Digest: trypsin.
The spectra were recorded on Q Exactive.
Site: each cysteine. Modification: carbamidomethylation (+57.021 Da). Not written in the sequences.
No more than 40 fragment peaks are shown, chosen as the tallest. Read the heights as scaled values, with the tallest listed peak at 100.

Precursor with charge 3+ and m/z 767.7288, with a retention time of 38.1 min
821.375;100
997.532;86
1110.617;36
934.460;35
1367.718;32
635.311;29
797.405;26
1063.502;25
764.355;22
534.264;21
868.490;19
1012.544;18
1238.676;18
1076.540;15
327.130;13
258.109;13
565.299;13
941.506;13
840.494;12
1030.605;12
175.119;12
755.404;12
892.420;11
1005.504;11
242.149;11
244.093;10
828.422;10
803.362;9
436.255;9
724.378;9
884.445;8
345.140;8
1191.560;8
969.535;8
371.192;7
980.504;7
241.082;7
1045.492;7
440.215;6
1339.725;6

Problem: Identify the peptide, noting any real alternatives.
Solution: LLERENLELQELGETGSSQR [99%]

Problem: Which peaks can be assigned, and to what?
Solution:
821.375: y8
997.532: b8
1110.617: b9
934.460: y9
1367.718: b11
635.311: y6
1063.502: y10
764.355: y7
534.264: y5
868.490: b7
1238.676: b10
258.109: int. QE
840.494: a7
175.119: y1
755.404: b6
242.149: int. LQ
244.093: int. EN
803.362: y8-H2O
345.140: int. GETG
1191.560: y11
969.535: a8
371.192: int. ELQ
980.504: b8-NH3
1045.492: y10-H2O
1339.725: a11

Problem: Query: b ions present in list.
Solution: b6, b7, b8, b9, b10 and b11.

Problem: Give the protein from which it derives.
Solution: Protein kinase domain-containing protein (A0A7I4DDC7, Physcomitrium patens), residues 384 to 403 (other genes whose proteins hold it: 2).

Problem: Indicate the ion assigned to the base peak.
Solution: The signal at m/z 821.375 corresponds to y8, namely the last 8 residues (GETGSSQR), charge 1+.